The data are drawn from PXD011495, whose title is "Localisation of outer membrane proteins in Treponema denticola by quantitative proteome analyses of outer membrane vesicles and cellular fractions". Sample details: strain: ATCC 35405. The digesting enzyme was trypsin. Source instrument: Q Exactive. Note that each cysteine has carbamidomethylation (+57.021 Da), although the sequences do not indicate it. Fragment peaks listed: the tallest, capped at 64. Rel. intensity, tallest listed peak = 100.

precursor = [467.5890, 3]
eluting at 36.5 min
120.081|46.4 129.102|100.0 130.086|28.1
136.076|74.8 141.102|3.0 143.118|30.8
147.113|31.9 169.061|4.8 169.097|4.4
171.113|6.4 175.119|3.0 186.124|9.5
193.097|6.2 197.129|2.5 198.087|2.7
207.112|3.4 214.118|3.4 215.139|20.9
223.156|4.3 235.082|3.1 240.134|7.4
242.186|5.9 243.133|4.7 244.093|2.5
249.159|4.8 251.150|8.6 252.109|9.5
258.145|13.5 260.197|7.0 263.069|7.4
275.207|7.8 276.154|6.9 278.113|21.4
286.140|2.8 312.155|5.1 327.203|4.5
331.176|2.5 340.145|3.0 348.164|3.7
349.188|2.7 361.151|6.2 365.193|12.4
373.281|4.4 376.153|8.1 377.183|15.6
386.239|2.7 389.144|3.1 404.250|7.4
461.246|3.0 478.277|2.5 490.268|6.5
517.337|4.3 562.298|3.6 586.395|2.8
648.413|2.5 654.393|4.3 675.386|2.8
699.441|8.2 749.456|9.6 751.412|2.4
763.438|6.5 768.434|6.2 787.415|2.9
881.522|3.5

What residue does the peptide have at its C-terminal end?
Lysine, symbol K.

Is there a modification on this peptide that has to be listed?
No, none.

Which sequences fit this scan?
IEGGYLNHLKEK (99%)

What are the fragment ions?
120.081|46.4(unassigned) 129.102|100.0(y1-H2O) 130.086|28.1(y1-NH3)
136.076|74.8(imm(Y)) 141.102|3.0(unassigned) 143.118|30.8(unassigned)
147.113|31.9(y1) 169.061|4.8(unassigned) 169.097|4.4(unassigned)
171.113|6.4(unassigned) 175.119|3.0(unassigned) 186.124|9.5(unassigned)
193.097|6.2(unassigned) 197.129|2.5(unassigned) 198.087|2.7(unassigned)
207.112|3.4(unassigned) 214.118|3.4(unassigned) 215.139|20.9(a2)
223.156|4.3(unassigned) 235.082|3.1(unassigned) 240.134|7.4(unassigned)
242.186|5.9(unassigned) 243.133|4.7(b2) 244.093|2.5(int EGG)
249.159|4.8(unassigned) 251.150|8.6(unassigned) 252.109|9.5(unassigned)
258.145|13.5(y2-H2O) 260.197|7.0(unassigned) 263.069|7.4(unassigned)
275.207|7.8(unassigned) 276.154|6.9(y2) 278.113|21.4(int GGY)
286.140|2.8(unassigned) 312.155|5.1(unassigned) 327.203|4.5(unassigned)
331.176|2.5(unassigned) 340.145|3.0(unassigned) 348.164|3.7(unassigned)
349.188|2.7(unassigned) 361.151|6.2(unassigned) 365.193|12.4(int LNH)
373.281|4.4(unassigned) 376.153|8.1(unassigned) 377.183|15.6(unassigned)
386.239|2.7(y3-H2O) 389.144|3.1(unassigned) 404.250|7.4(y3)
461.246|3.0(unassigned) 478.277|2.5(int LNHL) 490.268|6.5(unassigned)
517.337|4.3(y4) 562.298|3.6(unassigned) 586.395|2.8(unassigned)
648.413|2.5(unassigned) 654.393|4.3(y5) 675.386|2.8(unassigned)
699.441|8.2(unassigned) 749.456|9.6(unassigned) 751.412|2.4(y6-NH3)
763.438|6.5(unassigned) 768.434|6.2(y6) 787.415|2.9(unassigned)
881.522|3.5(y7)
Likely co-fragmented peptide: GKYNVLIK (2+, m/z 467.79): b2 186.124, y2 260.197, b3 349.188, y3 373.281, b5 562.298, y5 586.395, b6 675.386, y6 749.456